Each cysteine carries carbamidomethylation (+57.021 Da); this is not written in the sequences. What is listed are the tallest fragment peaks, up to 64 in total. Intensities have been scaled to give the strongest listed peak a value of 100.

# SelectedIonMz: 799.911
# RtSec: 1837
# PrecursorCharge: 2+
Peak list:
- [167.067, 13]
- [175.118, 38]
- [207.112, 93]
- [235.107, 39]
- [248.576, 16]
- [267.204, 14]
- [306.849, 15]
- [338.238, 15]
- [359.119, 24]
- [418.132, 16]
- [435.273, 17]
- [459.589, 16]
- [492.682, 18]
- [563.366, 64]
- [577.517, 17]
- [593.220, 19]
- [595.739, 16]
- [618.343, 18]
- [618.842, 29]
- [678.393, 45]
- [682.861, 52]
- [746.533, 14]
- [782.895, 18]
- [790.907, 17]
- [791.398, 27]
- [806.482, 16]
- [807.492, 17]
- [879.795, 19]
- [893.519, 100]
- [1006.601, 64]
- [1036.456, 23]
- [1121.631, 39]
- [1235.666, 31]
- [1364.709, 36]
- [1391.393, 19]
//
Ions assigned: y1 +R (175.118) | y3 +FI (435.273) | y4 +K (563.366) | y5 +D (678.393) | y6 +K (806.482) | y7 +S (893.519) | y8 +L (1006.601) | y9 +D (1121.631) | y10 +N (1235.666) | y10++ (618.343) | y11 +E (1364.709) | y11++ (682.861) | b2 +SF (235.107) | b5 +END (593.220) | b9 (1036.456) | a2 (207.112) | precursor-H2O++ (790.907) | precursor-NH3++ (791.398) | END internal (359.119)
First choice: SFENDLSKDKFIR, 99%
Formula: C71H111N19O23 | Explained intensity: 74% | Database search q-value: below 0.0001 | Protein's organism: Flavobacterium johnsoniae | Neutral mass: 1597.807 Da

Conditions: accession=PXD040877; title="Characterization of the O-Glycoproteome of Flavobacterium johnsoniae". The sample material stems from Flavobacterium johnsoniae UW101. Recorded for this sample: strain: UW101; extract: SDS-PAGE gel bands, trypsin digest. Proteins were proteolysed with trypsin. These spectra were measured on Orbitrap Fusion Lumos.